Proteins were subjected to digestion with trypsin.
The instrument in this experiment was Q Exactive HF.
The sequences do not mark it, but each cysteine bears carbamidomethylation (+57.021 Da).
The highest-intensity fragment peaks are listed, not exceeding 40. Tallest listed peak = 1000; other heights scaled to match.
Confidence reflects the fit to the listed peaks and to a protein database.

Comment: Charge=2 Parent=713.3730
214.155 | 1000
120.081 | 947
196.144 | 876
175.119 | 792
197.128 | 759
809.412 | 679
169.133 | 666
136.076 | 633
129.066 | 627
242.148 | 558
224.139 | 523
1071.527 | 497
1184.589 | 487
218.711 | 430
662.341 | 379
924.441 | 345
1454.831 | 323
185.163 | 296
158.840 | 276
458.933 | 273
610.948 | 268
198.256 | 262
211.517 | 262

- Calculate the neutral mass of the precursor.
  Neutral mass: 1424.731 Da; formula: (m/z − 1.00728) × 2.

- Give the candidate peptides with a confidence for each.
  QIIFDFSTLADR (prob. 99%)

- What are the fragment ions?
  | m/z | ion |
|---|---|
| 175.119 | y1 |
| 662.341 | y6 |
| 809.412 | y7 |
| 924.441 | y8 |
| 1184.589 | y10 |
| 242.148 | b2 |
| 224.139 | b2-H2O |
| 214.155 | a2 |
| 120.081 | imm F |